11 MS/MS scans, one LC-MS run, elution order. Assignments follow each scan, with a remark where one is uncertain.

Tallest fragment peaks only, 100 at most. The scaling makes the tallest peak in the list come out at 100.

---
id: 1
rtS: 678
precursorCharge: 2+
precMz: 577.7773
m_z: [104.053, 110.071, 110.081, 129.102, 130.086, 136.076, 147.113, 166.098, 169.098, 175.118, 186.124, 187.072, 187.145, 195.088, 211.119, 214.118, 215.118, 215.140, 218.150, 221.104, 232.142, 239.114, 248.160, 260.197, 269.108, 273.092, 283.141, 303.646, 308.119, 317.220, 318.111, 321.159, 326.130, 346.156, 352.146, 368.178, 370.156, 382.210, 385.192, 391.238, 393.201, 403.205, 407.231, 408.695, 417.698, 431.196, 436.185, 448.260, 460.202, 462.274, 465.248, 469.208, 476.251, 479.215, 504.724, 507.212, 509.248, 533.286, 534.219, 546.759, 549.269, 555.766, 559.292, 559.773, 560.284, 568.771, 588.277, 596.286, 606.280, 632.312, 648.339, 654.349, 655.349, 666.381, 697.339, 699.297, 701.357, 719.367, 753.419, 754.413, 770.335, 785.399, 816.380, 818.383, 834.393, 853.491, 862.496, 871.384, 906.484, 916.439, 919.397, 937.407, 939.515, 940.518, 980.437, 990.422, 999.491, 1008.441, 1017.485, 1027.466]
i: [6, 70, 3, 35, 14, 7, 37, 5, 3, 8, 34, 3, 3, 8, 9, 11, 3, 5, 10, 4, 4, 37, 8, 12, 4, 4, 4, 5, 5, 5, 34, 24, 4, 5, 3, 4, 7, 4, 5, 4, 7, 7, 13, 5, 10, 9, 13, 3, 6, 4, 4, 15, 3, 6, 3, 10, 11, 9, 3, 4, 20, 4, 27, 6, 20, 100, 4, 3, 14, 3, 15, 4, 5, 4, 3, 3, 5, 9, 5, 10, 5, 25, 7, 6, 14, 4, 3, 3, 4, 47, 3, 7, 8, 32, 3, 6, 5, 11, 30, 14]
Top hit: HTMHVIDCAK
Estimated confidence: 0.90
Close rivals: none
Protein's organism: Cellulophaga lytica
Annotation:
m/z 147.113: y1
m/z 218.150: y2
m/z 321.159: y3
m/z 436.185: y4
m/z 549.269: y5
m/z 648.339: y6
m/z 785.399: y7
m/z 393.201: y7²⁺
m/z 916.439: y8
m/z 1017.485: y9
m/z 509.248: y9²⁺
m/z 239.114: b2
m/z 370.156: b3
m/z 507.212: b4
m/z 606.280: b5
m/z 303.646: b5²⁺
m/z 719.367: b6
m/z 834.393: b7
m/z 417.698: b7²⁺
m/z 937.407: b8
m/z 469.208: b8²⁺
m/z 1008.441: b9
m/z 504.724: b9²⁺
m/z 129.102: y1-H2O
m/z 130.086: y1-NH3
m/z 221.104: b2-H2O
m/z 352.146: b3-H2O
m/z 588.277: b5-H2O
m/z 701.357: b6-H2O
m/z 816.380: b7-H2O
m/z 408.695: b7-H2O²⁺
m/z 919.397: b8-H2O
m/z 460.202: b8-H2O²⁺
m/z 990.422: b9-H2O
m/z 211.119: a2
m/z 479.215: a4
m/z 568.771: parent-H2O²⁺
m/z 269.108: int MH
m/z 368.178: int MHV
m/z 431.196: int VIDC
m/z 465.248: int HVID
m/z 104.053: imm. M
m/z 110.071: imm. H

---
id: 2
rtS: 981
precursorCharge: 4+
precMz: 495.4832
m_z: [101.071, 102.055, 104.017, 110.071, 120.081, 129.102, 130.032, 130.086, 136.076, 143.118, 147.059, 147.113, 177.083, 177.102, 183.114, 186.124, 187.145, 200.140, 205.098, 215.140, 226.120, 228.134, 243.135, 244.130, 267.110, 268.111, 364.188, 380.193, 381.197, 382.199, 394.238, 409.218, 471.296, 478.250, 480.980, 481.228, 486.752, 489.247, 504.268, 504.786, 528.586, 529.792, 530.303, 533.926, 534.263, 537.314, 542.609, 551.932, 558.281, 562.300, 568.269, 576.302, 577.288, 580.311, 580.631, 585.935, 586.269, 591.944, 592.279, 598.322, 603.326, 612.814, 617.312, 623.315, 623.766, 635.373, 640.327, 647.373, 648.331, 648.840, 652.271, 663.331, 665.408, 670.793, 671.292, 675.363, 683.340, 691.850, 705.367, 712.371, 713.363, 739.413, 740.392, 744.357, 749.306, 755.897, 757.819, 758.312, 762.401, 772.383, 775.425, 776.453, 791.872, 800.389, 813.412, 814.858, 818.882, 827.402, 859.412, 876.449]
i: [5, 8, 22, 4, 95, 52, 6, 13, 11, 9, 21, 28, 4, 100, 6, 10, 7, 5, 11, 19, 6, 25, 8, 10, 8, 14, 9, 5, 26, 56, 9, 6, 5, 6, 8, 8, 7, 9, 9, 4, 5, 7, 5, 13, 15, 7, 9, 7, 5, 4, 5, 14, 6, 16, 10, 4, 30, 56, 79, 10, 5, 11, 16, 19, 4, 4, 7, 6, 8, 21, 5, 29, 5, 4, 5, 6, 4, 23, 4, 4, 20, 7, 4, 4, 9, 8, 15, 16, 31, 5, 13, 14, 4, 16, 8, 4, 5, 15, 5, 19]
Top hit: GFC[+71.0371]C[+71.0371]ETHRYPNGPNIK at M+1
Estimated confidence: 0.90
Close rivals: none
Protein's organism: Cellulophaga lytica
Annotation:
m/z 147.113: y1
m/z 471.296: y4
m/z 739.413: y7
m/z 529.792: y9²⁺
m/z 598.322: y10²⁺
m/z 648.840: y11²⁺
m/z 713.363: y12²⁺
m/z 800.389: y13²⁺
m/z 533.926: y13³⁺
m/z 591.944: y14³⁺
m/z 480.980: y15⁴⁺
m/z 205.098: b2
m/z 129.102: y1-H2O
m/z 130.086: y1-NH3
m/z 640.327: y11-NH3²⁺
m/z 791.872: y13-NH3²⁺
m/z 177.102: a2
m/z 558.281: int THRY
m/z 102.055: imm. E
m/z 110.071: imm. H
m/z 120.081: imm. F
m/z 136.076: imm. Y
m/z 481.228: y15⁴⁺ 13C
m/z 534.263: y13³⁺ 13C
m/z 592.279: y14³⁺ 13C

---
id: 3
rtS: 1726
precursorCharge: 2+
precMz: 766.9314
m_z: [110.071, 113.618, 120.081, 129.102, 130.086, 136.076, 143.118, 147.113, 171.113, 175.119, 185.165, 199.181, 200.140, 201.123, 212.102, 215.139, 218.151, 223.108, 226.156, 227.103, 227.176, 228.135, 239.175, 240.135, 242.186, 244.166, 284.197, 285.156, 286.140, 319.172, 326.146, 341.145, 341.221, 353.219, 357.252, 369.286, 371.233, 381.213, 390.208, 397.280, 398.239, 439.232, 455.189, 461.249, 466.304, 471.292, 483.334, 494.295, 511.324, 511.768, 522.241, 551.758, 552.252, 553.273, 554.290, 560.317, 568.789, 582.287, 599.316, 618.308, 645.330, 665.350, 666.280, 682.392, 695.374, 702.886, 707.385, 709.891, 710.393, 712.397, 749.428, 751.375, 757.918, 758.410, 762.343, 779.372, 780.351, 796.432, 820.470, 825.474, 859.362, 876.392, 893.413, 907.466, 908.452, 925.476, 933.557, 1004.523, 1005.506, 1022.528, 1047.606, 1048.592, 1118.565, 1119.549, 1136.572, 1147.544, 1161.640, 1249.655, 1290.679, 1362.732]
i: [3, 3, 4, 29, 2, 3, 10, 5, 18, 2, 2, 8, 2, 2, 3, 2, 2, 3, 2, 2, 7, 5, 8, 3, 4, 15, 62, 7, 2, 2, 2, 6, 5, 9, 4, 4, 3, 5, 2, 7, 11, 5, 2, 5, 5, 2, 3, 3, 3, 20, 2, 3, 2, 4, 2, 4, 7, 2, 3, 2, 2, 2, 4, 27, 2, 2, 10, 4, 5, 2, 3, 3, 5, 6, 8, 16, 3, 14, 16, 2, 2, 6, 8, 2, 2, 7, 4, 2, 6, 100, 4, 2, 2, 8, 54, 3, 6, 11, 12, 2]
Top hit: LKENNILFVAASGR at M+1
Estimated confidence: 0.90
Close rivals: none
Chemical formula: C68H114N20O20 | Protein's organism: Cellulophaga lytica
Annotation:
m/z 175.119: y1
m/z 319.172: y3
m/z 390.208: y4
m/z 461.249: y5
m/z 560.317: y6
m/z 707.385: y7
m/z 820.470: y8
m/z 933.557: y9
m/z 1047.606: y10
m/z 1161.640: y11
m/z 1290.679: y12
m/z 709.891: y13²⁺
m/z 242.186: b2
m/z 371.233: b3
m/z 599.316: b5
m/z 712.397: b6
m/z 825.474: b7
m/z 353.219: b3-H2O
m/z 582.287: b5-NH3
m/z 695.374: b6-NH3
m/z 757.918: parent-NH3²⁺
m/z 120.081: imm. F
m/z 710.393: y13²⁺ 13C

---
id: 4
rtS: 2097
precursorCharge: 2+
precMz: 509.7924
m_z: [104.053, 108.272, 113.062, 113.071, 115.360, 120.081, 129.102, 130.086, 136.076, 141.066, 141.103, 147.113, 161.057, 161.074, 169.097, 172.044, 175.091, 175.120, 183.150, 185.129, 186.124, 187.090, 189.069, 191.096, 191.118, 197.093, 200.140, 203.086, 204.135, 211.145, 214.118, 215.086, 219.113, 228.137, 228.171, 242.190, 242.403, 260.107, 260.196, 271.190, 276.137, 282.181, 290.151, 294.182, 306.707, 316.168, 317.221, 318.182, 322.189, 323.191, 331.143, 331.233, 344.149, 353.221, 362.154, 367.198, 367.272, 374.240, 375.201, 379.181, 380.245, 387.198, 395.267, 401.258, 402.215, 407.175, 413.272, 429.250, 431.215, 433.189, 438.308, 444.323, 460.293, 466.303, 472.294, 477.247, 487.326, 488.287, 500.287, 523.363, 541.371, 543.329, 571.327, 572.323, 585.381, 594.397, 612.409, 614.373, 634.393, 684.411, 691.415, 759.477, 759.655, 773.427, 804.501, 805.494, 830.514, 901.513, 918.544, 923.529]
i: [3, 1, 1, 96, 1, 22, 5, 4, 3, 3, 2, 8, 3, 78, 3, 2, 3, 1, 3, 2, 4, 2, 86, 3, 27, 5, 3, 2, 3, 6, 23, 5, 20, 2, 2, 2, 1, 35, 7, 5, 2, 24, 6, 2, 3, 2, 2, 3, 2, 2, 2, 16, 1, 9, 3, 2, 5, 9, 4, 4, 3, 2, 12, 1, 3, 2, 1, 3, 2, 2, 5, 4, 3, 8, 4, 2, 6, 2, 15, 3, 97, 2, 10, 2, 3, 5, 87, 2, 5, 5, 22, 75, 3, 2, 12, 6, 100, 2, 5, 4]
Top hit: GMAFAPLALK
Estimated confidence: 0.99
Close rivals: none
Chemical formula: C48H79N11O11S | Mass error: +2.1 ppm | Protein's organism: Cellulophaga lytica
Annotation:
m/z 147.113: y1
m/z 260.196: y2
m/z 331.233: y3
m/z 444.323: y4
m/z 541.371: y5
m/z 271.190: y5²⁺
m/z 612.409: y6
m/z 306.707: y6²⁺
m/z 759.477: y7
m/z 380.245: y7²⁺
m/z 830.514: y8
m/z 189.069: b2
m/z 260.107: b3
m/z 407.175: b4
m/z 129.102: y1-H2O
m/z 130.086: y1-NH3
m/z 161.074: a2
m/z 379.181: a4
m/z 141.103: int AP-CO
m/z 169.097: int AP
m/z 175.091: int MA-CO
m/z 183.150: int PL-CO
m/z 185.129: int LA
m/z 191.118: int AF-CO
m/z 203.086: int MA
m/z 211.145: int PL
m/z 219.113: int AF
m/z 282.181: int APL
m/z 290.151: int AFA
m/z 316.168: int FAP
m/z 353.221: int APLA
m/z 395.267: int PLAL
m/z 429.250: int FAPL
m/z 104.053: imm. M
m/z 120.081: imm. F

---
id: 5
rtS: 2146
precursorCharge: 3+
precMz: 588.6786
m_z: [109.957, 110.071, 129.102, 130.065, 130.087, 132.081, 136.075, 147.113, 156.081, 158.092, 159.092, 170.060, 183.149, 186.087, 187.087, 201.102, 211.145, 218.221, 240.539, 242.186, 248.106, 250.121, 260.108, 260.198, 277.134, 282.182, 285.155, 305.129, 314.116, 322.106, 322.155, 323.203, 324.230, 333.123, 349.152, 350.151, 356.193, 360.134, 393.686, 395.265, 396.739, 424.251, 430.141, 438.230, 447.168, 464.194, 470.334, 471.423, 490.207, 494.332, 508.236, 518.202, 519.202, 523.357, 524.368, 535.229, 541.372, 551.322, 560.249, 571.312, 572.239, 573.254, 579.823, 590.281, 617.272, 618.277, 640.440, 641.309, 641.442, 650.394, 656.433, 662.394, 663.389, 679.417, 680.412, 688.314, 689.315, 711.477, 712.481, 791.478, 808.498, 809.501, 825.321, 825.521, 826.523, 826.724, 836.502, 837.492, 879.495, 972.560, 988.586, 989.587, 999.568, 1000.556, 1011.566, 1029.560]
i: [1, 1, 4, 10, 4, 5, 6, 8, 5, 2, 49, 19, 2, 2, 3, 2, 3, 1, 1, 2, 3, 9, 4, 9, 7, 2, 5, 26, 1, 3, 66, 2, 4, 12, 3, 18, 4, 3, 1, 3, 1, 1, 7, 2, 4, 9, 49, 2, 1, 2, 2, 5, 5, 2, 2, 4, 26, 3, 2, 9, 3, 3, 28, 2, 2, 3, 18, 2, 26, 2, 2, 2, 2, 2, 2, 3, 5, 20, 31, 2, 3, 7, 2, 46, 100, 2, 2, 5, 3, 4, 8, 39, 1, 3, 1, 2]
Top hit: KLSILTPMGTAVIGYAK at M+1
Estimated confidence: 0.30
Close rivals: none
Annotation:
m/z 147.113: y1
m/z 438.230: y4
m/z 551.322: y5
m/z 650.394: y6
m/z 879.495: y9
m/z 242.186: b2
m/z 656.433: b6
m/z 663.389: b13²⁺
m/z 129.102: y1-H2O
m/z 130.087: y1-NH3
m/z 136.075: imm. Y

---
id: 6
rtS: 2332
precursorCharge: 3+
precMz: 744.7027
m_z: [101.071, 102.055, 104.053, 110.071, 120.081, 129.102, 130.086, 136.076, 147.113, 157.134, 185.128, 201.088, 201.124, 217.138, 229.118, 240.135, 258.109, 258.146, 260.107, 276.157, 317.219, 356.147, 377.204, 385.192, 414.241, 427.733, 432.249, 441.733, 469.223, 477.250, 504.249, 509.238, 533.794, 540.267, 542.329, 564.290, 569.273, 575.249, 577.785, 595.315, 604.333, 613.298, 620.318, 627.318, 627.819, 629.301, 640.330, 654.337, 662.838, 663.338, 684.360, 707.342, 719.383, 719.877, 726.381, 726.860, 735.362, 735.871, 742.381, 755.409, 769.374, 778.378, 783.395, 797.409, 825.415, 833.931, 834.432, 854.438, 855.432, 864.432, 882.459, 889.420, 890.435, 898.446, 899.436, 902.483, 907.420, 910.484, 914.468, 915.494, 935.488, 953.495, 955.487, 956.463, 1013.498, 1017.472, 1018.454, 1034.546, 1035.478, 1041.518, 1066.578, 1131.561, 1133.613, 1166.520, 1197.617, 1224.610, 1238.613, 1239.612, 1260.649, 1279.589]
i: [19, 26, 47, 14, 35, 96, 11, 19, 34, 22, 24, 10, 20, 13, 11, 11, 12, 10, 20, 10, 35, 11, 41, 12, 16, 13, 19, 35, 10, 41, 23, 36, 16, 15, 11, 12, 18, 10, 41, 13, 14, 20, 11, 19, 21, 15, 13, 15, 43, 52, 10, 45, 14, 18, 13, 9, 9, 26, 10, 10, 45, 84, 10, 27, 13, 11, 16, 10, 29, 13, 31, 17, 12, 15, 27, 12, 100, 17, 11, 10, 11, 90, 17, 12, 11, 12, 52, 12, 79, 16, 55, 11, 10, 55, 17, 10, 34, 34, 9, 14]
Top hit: GVKEPEELALMQEACNITEK
Estimated confidence: 0.90
Close rivals: none
Protein's organism: Cellulophaga lytica
Annotation:
m/z 147.113: y1
m/z 276.157: y2
m/z 377.204: y3
m/z 604.333: y5
m/z 707.342: y6
m/z 778.378: y7
m/z 907.420: y8
m/z 1035.478: y9
m/z 1166.520: y10
m/z 640.330: b6
m/z 769.374: b7
m/z 385.192: b7²⁺
m/z 882.459: b8
m/z 441.733: b8²⁺
m/z 953.495: b9
m/z 477.250: b9²⁺
m/z 1066.578: b10
m/z 533.794: b10²⁺
m/z 1197.617: b11
m/z 663.338: b12²⁺
m/z 130.086: y1-NH3
m/z 258.146: y2-H2O
m/z 1017.472: y9-H2O
m/z 1018.454: y9-NH3
m/z 509.238: y9-H2O²⁺
m/z 575.249: y10-NH3²⁺
m/z 935.488: b9-H2O
m/z 654.337: b12-H2O²⁺
m/z 129.102: a2
m/z 157.134: int LA-CO
m/z 185.128: int LA
m/z 201.088: int EA
m/z 258.109: int QE
m/z 260.107: int MQ
m/z 356.147: int EPE
m/z 540.267: int PEELA
m/z 101.071: imm. Q
m/z 102.055: imm. E
m/z 104.053: imm. M

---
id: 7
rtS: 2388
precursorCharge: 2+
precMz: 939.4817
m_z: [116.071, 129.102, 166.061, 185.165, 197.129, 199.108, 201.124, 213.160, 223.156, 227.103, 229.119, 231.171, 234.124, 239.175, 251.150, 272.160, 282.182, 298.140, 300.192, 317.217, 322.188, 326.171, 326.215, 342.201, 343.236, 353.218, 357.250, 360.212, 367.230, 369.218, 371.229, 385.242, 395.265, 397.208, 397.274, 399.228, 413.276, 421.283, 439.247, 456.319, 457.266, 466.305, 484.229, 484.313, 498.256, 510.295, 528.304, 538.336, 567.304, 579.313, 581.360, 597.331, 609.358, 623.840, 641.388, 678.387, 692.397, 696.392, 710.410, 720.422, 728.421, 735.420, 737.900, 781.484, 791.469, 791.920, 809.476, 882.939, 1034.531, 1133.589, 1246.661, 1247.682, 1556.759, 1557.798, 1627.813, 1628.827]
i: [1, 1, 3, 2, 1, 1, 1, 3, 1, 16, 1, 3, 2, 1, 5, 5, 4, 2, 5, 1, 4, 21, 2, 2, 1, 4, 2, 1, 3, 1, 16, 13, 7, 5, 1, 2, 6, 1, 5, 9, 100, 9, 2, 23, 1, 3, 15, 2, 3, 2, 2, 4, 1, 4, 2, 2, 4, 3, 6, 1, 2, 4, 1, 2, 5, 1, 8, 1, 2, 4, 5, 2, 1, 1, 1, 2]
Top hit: IHAFYNDDDILMLAVK
Estimated confidence: 0.40
Close rivals: none
Annotation:
m/z 317.217: y3
m/z 1556.759: y13
m/z 1627.813: y14
m/z 882.939: y15²⁺
m/z 251.150: b2
m/z 322.188: b3
m/z 129.102: y1-H2O
m/z 300.192: y3-NH3
m/z 413.276: y4-NH3
m/z 223.156: a2
m/z 1628.827: y14 13C

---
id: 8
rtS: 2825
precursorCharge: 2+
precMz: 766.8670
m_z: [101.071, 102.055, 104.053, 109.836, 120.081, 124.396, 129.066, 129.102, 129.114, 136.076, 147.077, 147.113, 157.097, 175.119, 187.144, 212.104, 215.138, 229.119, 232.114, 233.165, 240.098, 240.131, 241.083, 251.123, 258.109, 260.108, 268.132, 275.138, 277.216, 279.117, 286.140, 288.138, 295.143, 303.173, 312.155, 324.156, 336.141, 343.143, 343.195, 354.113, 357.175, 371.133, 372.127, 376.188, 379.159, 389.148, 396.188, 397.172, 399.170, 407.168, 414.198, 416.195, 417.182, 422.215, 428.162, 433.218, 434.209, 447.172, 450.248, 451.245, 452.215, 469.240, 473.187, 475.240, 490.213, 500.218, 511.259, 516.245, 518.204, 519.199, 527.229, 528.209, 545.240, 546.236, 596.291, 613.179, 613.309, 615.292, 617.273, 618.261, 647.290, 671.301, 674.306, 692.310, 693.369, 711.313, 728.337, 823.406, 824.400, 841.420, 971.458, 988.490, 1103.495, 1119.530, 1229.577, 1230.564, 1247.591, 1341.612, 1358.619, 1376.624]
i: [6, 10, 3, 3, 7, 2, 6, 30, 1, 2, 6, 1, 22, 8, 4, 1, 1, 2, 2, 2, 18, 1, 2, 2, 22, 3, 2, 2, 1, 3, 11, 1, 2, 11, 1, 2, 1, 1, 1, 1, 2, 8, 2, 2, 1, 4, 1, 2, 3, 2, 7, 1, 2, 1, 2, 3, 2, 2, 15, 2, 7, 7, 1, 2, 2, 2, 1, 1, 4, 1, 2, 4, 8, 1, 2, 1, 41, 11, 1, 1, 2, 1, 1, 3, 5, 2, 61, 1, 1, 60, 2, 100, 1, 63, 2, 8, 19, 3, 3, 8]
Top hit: GVEQMFIDYFQR
Estimated confidence: 0.99
Close rivals: none
Chemical formula: C70H101N17O20S | Mass error: +4.2 ppm | Protein's organism: Cellulophaga lytica
Annotation:
m/z 175.119: y1
m/z 450.248: y3
m/z 613.309: y4
m/z 728.337: y5
m/z 841.420: y6
m/z 988.490: y7
m/z 1119.530: y8
m/z 1247.591: y9
m/z 1376.624: y10
m/z 157.097: b2
m/z 286.140: b3
m/z 414.198: b4
m/z 545.240: b5
m/z 692.310: b6
m/z 1230.564: b10
m/z 1358.619: b11
m/z 433.218: y3-NH3
m/z 711.313: y5-NH3
m/z 823.406: y6-H2O
m/z 824.400: y6-NH3
m/z 971.458: y7-NH3
m/z 1229.577: y9-H2O
m/z 615.292: y9-H2O²⁺
m/z 268.132: b3-H2O
m/z 396.188: b4-H2O
m/z 397.172: b4-NH3
m/z 527.229: b5-H2O
m/z 528.209: b5-NH3
m/z 129.102: a2
m/z 229.119: int VE
m/z 232.114: int QM-CO
m/z 240.098: int EQ-H2O
m/z 251.123: int MF-CO
m/z 258.109: int EQ
m/z 260.108: int QM
m/z 279.117: int MF
m/z 357.175: int VEQ
m/z 376.188: int FID
m/z 389.148: int EQM
m/z 101.071: imm. Q
m/z 102.055: imm. E
m/z 104.053: imm. M
m/z 120.081: imm. F
m/z 129.114: imm. R
m/z 136.076: imm. Y

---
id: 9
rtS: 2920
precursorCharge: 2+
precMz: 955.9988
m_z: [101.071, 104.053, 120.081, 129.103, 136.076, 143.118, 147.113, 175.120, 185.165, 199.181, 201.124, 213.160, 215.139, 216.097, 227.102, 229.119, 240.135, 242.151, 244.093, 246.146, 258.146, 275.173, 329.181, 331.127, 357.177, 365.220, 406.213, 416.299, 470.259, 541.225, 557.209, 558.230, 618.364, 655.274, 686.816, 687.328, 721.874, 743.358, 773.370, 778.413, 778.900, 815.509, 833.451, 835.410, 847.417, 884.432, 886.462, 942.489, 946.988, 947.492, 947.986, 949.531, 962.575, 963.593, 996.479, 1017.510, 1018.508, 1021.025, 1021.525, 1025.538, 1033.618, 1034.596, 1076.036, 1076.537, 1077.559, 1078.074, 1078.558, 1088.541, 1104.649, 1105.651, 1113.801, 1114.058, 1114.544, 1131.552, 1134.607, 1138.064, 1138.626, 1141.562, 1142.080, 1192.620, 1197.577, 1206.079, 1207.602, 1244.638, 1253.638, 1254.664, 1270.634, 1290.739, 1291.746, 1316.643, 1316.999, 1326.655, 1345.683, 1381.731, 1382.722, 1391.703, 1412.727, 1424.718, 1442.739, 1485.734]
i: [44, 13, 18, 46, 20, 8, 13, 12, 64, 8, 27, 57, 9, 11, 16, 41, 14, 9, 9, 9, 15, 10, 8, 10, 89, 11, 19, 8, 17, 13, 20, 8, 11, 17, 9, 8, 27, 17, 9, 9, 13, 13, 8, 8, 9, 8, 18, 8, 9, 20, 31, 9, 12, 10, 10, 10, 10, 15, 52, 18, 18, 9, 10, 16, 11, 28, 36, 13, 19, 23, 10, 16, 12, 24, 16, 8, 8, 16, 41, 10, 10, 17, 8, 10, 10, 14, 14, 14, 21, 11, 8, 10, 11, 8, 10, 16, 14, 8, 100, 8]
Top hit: GEITEKDLAGFLFDSLR
Estimated confidence: 0.35
Close rivals: none
Annotation:
m/z 175.120: y1
m/z 1025.538: y9
m/z 1138.626: y10
m/z 1253.638: y11
m/z 1381.731: y12
m/z 773.370: b7
m/z 886.462: b8
m/z 946.988: parent-H2O²⁺
m/z 947.492: parent-NH3²⁺
m/z 120.081: imm. F
m/z 947.986: parent-NH3²⁺ 13C

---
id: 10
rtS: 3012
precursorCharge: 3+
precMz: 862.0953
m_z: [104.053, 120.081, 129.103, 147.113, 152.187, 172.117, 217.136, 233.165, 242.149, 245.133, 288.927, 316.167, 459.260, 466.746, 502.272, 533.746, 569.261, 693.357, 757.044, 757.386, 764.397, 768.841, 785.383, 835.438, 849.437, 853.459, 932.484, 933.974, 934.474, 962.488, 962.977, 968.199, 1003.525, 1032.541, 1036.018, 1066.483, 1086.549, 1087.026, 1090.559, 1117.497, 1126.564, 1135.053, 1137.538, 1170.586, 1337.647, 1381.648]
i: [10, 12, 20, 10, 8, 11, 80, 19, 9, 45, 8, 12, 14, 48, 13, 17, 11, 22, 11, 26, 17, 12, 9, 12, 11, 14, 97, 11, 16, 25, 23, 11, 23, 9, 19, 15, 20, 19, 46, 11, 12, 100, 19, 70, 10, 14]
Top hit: MIAPTFGGINLEDISAPAAFEIER and a sodium ion in place of a proton (+21.982 Da), position not fixed by the fragments
Estimated confidence: 0.90
Close rivals: none
Protein's organism: Cellulophaga lytica
Annotation:
m/z 693.357: y5
m/z 764.397: y6
m/z 835.438: y7
m/z 932.484: y8
m/z 466.746: y8²⁺
m/z 1003.525: y9
m/z 502.272: y9²⁺
m/z 1090.559: y10
m/z 933.974: y17²⁺
m/z 962.488: y18²⁺
m/z 1036.018: y19²⁺
m/z 1086.549: y20²⁺
m/z 1135.053: y21²⁺
m/z 757.044: y21³⁺
m/z 1170.586: y22²⁺
m/z 245.133: b2
m/z 316.167: b3
m/z 1381.648: b13
m/z 1126.564: y21-NH3²⁺
m/z 217.136: a2
m/z 104.053: imm. M
m/z 120.081: imm. F
m/z 934.474: y17²⁺ 13C

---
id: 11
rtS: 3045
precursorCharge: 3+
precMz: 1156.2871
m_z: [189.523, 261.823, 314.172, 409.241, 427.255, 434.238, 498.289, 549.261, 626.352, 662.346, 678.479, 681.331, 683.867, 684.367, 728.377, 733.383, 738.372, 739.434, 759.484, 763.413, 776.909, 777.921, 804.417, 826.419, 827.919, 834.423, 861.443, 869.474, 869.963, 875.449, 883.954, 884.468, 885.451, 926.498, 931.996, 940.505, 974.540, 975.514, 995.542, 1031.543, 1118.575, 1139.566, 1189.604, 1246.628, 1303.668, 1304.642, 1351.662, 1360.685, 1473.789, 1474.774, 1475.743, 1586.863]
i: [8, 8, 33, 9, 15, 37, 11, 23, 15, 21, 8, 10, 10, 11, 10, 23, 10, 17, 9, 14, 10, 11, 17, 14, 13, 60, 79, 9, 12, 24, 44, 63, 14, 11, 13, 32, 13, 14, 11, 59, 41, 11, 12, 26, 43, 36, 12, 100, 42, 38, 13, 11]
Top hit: EALIAQLQQEKNWDVLIIGGGASGLGAALDSATR at M+1
Estimated confidence: 0.99
Close rivals: none
Chemical formula: C151H249N43O50 | Protein's organism: Cellulophaga lytica
Annotation:
m/z 434.238: y4
m/z 549.261: y5
m/z 662.346: y6
m/z 733.383: y7
m/z 804.417: y8
m/z 861.443: y9
m/z 974.540: y10
m/z 1031.543: y11
m/z 1118.575: y12
m/z 1189.604: y13
m/z 1246.628: y14
m/z 1303.668: y15
m/z 1360.685: y16
m/z 1473.789: y17
m/z 1586.863: y18
m/z 314.172: b3
m/z 427.255: b4
m/z 498.289: b5
m/z 626.352: b6
m/z 739.434: b7
m/z 995.542: b9
m/z 683.867: b12²⁺
m/z 776.909: b13²⁺
m/z 834.423: b14²⁺
m/z 883.954: b15²⁺
m/z 940.505: b16²⁺
m/z 728.377: y17-H2O²⁺
m/z 409.241: b4-H2O
m/z 875.449: b15-NH3²⁺
m/z 931.996: b16-NH3²⁺
m/z 684.367: b12²⁺ 13C

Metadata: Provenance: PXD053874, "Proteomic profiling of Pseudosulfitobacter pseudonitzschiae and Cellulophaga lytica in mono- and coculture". The study covers Cellulophaga lytica and Pseudosulfitobacter pseudonitzschiae. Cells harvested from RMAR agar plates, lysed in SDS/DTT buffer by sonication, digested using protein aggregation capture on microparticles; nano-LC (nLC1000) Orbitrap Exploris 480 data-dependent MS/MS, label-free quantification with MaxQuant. The sample: material: cells from agar colonies; medium: RMAR agar (1.2% agar). Enzyme used for proteolysis: trypsin. The fragmentation method was HCD, and the measurements were made on Orbitrap Exploris 480.